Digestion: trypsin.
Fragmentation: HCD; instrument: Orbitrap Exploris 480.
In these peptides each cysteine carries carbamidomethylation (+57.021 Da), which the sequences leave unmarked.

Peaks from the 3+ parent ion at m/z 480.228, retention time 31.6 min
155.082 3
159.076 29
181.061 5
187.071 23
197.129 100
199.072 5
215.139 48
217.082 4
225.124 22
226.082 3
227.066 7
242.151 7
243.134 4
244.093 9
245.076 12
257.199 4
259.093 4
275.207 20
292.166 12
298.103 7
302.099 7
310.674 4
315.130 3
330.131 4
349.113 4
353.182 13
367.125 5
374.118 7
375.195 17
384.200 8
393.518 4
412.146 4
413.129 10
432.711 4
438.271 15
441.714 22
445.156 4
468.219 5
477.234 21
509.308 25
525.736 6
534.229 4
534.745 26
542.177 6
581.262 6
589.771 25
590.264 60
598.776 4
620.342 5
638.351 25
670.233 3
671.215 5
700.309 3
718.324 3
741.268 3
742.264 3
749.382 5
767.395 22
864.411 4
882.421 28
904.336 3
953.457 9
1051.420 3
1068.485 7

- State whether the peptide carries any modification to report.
  The answer is no.

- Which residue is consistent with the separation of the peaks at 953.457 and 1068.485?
  Taking the difference yields 115.028, in agreement with aspartate (D), residue mass 115.027.

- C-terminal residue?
  K (lysine).

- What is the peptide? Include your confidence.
  ELQDADEEAYKK (0.99)

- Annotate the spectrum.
  159.076 [internal-DA-CO]; 187.071 [internal-DA]; 215.139 [a2]; 217.082 [internal-DE-CO]; 225.124 [b2-H2O]; 227.066 [internal-DE-H2O]; 242.151 [internal-LQ]; 243.134 [b2]; 244.093 [internal-QD]; 245.076 [internal-DE]; 257.199 [y2-H2O]; 259.093 [internal-EE]; 275.207 [y2]; 292.166 [internal-YK]; 302.099 [internal-DAD]; 310.674 [y5-H2O^2]; 315.130 [internal-QDA]; 330.131 [internal-EEA]; 353.182 [b3-H2O]; 374.118 [internal-DEE]; 375.195 [y6-H2O^2]; 384.200 [y6^2]; 432.711 [y7-H2O^2]; 438.271 [y3]; 441.714 [y7^2]; 445.156 [internal-ADEE]; 477.234 [y8^2]; 509.308 [y4]; 525.736 [y9-H2O^2]; 534.745 [y9^2]; 589.771 [y10-H2O^2]; 590.264 [y10-NH3^2]; 598.776 [y10^2]; 620.342 [y5-H2O]; 638.351 [y5]; 749.382 [y6-H2O]; 767.395 [y6]; 864.411 [y7-H2O]; 882.421 [y7]; 953.457 [y8]; 1068.485 [y9]